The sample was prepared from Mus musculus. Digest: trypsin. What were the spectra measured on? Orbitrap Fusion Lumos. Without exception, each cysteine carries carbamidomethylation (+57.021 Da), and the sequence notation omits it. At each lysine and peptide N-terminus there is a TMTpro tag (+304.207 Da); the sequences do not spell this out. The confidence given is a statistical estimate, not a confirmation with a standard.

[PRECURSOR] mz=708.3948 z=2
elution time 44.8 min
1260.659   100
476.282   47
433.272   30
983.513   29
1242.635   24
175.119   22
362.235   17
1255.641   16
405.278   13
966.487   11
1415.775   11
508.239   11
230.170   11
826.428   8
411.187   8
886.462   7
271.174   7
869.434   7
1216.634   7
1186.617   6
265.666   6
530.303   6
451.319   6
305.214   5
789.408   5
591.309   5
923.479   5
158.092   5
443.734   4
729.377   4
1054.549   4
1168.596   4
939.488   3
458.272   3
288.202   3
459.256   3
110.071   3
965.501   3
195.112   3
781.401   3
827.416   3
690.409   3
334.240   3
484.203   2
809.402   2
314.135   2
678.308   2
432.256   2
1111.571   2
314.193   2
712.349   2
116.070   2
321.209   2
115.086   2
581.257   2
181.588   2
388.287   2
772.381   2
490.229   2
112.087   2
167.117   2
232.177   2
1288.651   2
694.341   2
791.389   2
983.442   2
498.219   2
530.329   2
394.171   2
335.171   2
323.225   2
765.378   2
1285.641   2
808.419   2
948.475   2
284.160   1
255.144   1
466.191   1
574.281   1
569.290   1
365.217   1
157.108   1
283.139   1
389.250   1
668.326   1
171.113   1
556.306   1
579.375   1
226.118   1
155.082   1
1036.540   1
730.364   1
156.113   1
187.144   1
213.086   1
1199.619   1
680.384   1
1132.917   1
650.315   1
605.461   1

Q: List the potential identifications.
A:
  GAPPPTDSTLR (99%)

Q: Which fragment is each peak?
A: 112.087 imm. R-NH3; 157.108 y1-H2O; 158.092 y1-NH3; 167.117 int(PP-CO); 175.119 y1; 195.112 int(PP); 271.174 y2-NH3; 288.202 y2; 305.214 intact tag; 314.135 int(PTD); 334.240 a1; 362.235 b1; 389.250 y3; 405.278 a2; 411.187 int(PPTD); 433.272 b2; 443.734 y8++; 458.272 y4-H2O; 459.256 y4-NH3; 476.282 y4; 498.219 int(PPTDS); 508.239 int(PPPTD); 530.329 b3; 574.281 y5-NH3; 591.309 y5; 772.381 y7-NH3; 789.408 y7; 869.434 y8-NH3; 886.462 y8; 965.501 y9-H2O; 966.487 y9-NH3; 983.513 y9; 1036.540 y10-H2O; 1054.549 y10; 1415.775 parent

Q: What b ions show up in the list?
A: b1, b2 and b3.

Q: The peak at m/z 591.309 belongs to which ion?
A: m/z 591.309 is identified as y5, representing the last 5 residues (DSTLR), charge 1+.